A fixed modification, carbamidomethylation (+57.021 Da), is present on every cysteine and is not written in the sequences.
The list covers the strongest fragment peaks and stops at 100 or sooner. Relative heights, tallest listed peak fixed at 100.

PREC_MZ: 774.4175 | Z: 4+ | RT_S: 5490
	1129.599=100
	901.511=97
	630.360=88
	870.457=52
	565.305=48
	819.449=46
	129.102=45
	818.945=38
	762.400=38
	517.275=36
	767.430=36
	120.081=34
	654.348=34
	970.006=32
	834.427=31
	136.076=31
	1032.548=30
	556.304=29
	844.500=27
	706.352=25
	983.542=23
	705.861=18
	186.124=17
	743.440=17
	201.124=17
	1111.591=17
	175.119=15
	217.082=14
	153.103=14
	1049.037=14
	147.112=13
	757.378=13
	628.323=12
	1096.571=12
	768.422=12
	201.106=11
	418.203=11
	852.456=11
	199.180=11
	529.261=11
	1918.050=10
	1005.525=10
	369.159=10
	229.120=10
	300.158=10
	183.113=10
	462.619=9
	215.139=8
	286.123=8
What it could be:
  GKVEDVELPEKADILISEPMGTLLVNER | very strong
Modified residues: none
Chemical formula: C135H228N34O46S
Bonds covered: 18 of 27
Peak identities:
175.119,y1
183.113,int IS-H2O
186.124,b2
201.124,int IS
215.139,int TL
217.082,int SE
229.120,int VE
286.123,int PMG
300.158,int ADI
418.203,y3
517.275,y4
529.261,b5
556.304,y10-H2O(2+)
565.305,y10(2+)
628.323,b6
630.360,y5
654.348,int PEKADI
705.861,b13(2+)
743.440,y6
757.378,b7
762.400,b14(2+)
818.945,b15(2+)
819.449,b15(2+)+i
844.500,y7
852.456,b8-H2O
870.457,b8
901.511,y8
1032.548,y9
1096.571,b10
1111.591,y10-H2O
1129.599,y10

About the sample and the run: Material from Solanum lycopersicum was analysed. Protein digestion was performed with trypsin. Measured on Q Exactive.